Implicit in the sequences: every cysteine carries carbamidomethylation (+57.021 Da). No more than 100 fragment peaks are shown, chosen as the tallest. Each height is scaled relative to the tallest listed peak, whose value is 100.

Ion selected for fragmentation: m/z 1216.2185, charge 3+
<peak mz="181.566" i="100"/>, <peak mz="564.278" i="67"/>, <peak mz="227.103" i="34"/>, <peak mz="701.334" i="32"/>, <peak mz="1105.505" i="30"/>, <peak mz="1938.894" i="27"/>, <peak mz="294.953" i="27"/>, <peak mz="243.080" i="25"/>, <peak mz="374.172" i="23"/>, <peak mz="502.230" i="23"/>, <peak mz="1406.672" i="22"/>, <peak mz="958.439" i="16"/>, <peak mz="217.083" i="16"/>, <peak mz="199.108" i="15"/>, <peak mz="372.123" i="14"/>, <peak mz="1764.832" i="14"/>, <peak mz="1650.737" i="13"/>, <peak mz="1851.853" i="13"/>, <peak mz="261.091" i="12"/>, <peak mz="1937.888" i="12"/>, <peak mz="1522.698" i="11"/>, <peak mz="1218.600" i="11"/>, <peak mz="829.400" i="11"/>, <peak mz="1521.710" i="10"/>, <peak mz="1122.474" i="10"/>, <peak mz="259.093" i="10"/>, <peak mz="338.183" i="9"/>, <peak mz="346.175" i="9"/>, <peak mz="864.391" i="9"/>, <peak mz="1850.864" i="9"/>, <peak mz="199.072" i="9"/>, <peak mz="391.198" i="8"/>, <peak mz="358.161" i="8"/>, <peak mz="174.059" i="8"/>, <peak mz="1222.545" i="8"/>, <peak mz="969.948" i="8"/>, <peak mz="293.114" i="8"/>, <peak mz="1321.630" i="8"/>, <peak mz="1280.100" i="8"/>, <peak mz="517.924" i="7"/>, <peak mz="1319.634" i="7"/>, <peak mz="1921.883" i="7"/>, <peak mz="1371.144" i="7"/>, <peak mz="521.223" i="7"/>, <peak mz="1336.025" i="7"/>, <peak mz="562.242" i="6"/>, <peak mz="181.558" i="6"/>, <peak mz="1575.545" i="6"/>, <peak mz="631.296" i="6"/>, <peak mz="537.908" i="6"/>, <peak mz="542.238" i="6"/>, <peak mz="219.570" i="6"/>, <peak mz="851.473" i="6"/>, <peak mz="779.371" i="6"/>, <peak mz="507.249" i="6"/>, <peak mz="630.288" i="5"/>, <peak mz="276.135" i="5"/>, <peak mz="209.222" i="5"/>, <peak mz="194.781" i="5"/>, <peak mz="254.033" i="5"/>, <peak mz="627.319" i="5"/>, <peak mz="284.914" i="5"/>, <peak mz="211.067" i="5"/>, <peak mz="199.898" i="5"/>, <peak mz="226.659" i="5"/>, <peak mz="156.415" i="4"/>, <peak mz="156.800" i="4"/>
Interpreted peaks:
- b1, 174.06
- b2-H2O, 243.08
- b2, 261.09
- y2, 338.18
- int EEV, 358.16
- b3-H2O, 372.12
- int PEF, 374.17
- int PEFQ, 502.23
- int YEEV, 521.22
- int FEQH, 542.24
- y4, 564.28
- int PEFQQ, 630.29
- y5, 701.33
- y6, 829.40
- y7, 958.44
- y8, 1105.51
- y9, 1218.60
- y10, 1319.63
- y11, 1406.67
- y12, 1521.71
- y13, 1650.74
- y15, 1850.86
- y15 13C, 1851.85
- y16, 1937.89
- y16 13C, 1938.89
Putative peptide: [Acetyl]-MSEPEFQQAYEEVVSSLEDSTLFEQHPEYR
Confidence: confident, 99%
Calculated mass: 3645.6093 Da
Precursor error: +6.7 ppm
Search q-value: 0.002
Protein: NADP-specific glutamate dehydrogenase 1 (GDH1, P07262)
Residues: 1-30
Species: Saccharomyces cerevisiae
Measured neutral mass: 3645.634 Da
Stretches of unproven order: E3-V14, S16-L17, P27-E28, Y29-R30

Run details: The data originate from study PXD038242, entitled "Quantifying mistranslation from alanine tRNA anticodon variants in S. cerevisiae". The sample derives from Saccharomyces cerevisiae. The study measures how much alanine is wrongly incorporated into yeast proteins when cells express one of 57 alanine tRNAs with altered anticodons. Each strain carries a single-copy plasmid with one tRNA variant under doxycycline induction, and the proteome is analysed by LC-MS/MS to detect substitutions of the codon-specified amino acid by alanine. The peptides come from proteins digested with trypsin. The instrument in this experiment was Orbitrap Eclipse; ions were fragmented by HCD.